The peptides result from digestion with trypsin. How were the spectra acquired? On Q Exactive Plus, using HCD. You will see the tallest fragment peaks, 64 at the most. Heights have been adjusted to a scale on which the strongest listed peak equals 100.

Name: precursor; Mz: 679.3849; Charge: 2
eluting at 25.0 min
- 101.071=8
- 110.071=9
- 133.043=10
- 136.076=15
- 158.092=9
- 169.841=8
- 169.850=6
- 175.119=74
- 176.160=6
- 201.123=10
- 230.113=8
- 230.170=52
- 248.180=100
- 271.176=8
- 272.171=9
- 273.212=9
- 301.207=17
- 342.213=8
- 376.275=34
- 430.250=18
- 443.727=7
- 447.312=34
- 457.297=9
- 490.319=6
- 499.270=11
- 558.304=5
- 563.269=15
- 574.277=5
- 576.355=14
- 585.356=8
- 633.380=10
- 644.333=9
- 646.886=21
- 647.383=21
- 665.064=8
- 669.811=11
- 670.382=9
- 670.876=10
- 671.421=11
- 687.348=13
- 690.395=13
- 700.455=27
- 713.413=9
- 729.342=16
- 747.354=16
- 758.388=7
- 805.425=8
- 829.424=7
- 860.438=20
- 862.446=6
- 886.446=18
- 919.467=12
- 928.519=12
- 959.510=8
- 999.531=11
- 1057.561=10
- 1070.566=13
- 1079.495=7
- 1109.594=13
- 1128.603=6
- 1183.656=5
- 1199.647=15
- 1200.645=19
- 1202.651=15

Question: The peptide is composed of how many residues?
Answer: Residues: 11.

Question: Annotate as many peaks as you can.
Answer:
y1: 175.119
y7: 671.421
y9: 928.519
y10: 1057.561
b1: 301.207
b2: 430.250
b3: 558.304
b4: 687.348
b5: 758.388
b6: 829.424
b7: 886.446
b8: 999.531
b9: 1070.566
b10: 1183.656
y1-NH3: 158.092
y2-NH3: 271.176
y3-NH3: 342.213
a1: 273.212
prec-H2O 2+: 670.382
prec-NH3 2+: 670.876
Imm-Q: 101.071
tag ion: 230.170

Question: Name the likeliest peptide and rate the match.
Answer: [+229.1629]-AEQEAAGIALR, 0.99